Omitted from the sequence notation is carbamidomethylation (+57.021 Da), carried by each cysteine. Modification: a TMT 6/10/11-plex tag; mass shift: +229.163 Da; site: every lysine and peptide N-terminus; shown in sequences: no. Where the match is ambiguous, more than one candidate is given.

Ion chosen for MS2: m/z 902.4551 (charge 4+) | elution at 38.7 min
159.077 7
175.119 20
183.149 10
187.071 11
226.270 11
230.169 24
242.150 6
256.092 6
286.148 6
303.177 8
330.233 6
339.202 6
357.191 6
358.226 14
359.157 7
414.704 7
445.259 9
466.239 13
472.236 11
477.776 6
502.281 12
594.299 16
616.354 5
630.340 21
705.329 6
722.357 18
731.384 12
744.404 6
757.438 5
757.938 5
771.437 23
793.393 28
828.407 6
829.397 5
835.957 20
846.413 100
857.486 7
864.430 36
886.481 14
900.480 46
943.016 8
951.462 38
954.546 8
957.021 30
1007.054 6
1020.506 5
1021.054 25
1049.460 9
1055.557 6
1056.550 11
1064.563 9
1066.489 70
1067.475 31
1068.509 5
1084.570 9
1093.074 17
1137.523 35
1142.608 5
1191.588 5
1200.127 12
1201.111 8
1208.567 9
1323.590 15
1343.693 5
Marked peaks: y1 +R (175.119), y2 +Q (303.177), y3 +Y (466.239), y4 +Q (594.299), y5 +Q (722.357), y6 +A (793.393), y7 +A (864.430), y8 +S (951.462), y9 +N(+0.98) (1066.489), y10 +A (1137.523), y11 +A (1208.567), y12 +D (1323.590), b1 +Q (358.226), b2 +S (445.259), b3 +G (502.281), b4 +Q (630.340), b5 +T (731.384), b6 +D (846.413), b8 +PL (1056.550), b10 2+ +QK (771.437), b11 2+ +E (835.957), b12 2+ +E (900.480), b13 2+ +L (957.021), b14 2+ +Q (1021.054), b15 2+ +S (1064.563), b16 2+ +G (1093.074), b17 2+ +V (1142.608), b18 2+ +D (1200.127), y2-NH3 (286.148), y5-NH3 (705.329), y9-NH3 (1049.460), b6-H2O (828.407), b15-H2O 2+ (1055.557), b16-NH3 2+ (1084.570), a1 (330.233), SA internal (159.077), DA internal (187.071), LQ internal (242.150), PLQ internal (339.202), SGVD internal (359.157), QKEE internal (744.404), PLQKEE internal (954.546), intact tag (230.169)
Putative peptide: QSGQTDPLQKEELQSGVDAAN(+0.98)SAAQQYQR
Confidence in the match: highly likely, 90%
Modified residues: deamidation on N21
Elemental formula: C145[13C]8H246N42[15N]2O56
Monoisotopic mass: 3605.7963 Da
Intensity explained: 83%
Bonds covered: 26 of 28
Protein: Ras GTPase-activating-like protein IQGAP1 (IQGAP1, P46940)
Position in protein: 359-387
Measured neutral mass: 3605.791 Da

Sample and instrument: The sample derives from Homo sapiens. Sample details: strain: SaOS-2; material: osteosarcoma cells; tmt mix: MST4 overexpression and empty vector control, three replicates each. Proteolytic enzyme: trypsin. Fragment spectra were generated by HCD and measured on Orbitrap Fusion.